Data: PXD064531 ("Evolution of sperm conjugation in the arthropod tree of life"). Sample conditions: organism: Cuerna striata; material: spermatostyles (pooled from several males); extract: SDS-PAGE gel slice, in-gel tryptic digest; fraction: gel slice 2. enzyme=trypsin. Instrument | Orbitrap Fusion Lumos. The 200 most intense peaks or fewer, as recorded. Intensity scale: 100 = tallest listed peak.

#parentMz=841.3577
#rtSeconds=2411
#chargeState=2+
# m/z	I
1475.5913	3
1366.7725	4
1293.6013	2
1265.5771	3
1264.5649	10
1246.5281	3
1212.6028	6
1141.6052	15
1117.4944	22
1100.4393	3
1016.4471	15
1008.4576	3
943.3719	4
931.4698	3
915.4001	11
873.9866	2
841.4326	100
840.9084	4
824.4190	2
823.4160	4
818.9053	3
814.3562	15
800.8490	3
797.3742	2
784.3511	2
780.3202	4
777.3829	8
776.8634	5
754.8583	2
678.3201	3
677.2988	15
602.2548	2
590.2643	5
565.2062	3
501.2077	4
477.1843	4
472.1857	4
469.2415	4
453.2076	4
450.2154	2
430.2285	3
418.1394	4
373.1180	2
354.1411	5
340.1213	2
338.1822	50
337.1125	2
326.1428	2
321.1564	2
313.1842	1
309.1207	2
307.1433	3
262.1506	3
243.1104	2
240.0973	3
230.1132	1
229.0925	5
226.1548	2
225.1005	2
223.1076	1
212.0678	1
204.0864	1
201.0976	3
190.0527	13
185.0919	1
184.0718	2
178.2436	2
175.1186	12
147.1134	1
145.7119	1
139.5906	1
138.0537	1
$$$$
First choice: [Acetyl]-M[Oxidation]NNFTTTHSHDYR
Match probability: 99%
Other possibilities: n/a
Molecular formula: C70H100N22O25S
Precursor mass error: +3.4 ppm
Matched intensity: 47%
Measured neutral mass: 1680.701 Da
Peaks accounted for: 175.1186 (y1) | 190.0527 (b1) | 201.0976 (int NN-CO) | 229.0925 (int NN) | 240.0973 (b2-CH4SO) | 321.1564 (y2-NH3) | 326.1428 (int THS) | 338.1822 (y2) | 340.1213 (int SHD) | 354.1411 (b3-CH4SO) | 418.1394 (b3) | 453.2076 (y3) | 477.1843 (int HSHD) | 501.2077 (b4-CH4SO) | 565.2062 (b4) | 590.2643 (y4) | 602.2548 (b5-CH4SO) | 677.2988 (y5) | 814.3562 (y6) | 915.4001 (y7) | 1016.4471 (y8) | 1117.4944 (y9) | 1264.5649 (y10) | 1265.5771 (y10 M+1)